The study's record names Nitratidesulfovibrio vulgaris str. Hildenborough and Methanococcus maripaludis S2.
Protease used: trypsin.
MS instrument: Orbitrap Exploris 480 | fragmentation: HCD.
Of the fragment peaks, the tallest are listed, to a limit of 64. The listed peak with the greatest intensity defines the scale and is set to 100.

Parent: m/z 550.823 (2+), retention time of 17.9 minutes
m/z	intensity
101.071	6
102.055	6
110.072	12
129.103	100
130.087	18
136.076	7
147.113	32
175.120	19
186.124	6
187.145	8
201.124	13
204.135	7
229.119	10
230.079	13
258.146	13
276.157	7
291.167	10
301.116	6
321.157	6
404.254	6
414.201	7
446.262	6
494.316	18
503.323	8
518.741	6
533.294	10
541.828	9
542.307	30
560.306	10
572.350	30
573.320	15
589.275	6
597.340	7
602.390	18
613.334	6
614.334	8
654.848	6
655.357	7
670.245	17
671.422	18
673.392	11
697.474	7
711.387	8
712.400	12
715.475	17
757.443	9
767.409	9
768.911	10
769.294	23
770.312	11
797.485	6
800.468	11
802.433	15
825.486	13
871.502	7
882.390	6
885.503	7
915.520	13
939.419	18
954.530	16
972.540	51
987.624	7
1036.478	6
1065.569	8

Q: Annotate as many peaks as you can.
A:
- 147.113: y1
- 276.157: y2
- 446.262: y4
- 560.306: y5
- 673.392: y6
- 802.433: y7
- 915.520: y8
- 972.540: y9
- 186.124: b2
- 712.400: b7
- 825.486: b8
- 954.530: b9
- 129.103: y1-H2O
- 130.087: y1-NH3
- 258.146: y2-H2O
- 542.307: prec-NH3²⁺
- 414.201: internal-EING
- 102.055: immonium E

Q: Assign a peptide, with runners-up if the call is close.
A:
* KGLEINGLEK (0.99)
Likely interfering peptide: DNAEVGAGIVR, charge 2, m/z 550.79; its peaks: y1 175.120, b2 230.079, b3 301.116, y6 572.350, y7 671.422, y8 800.468, y9 871.502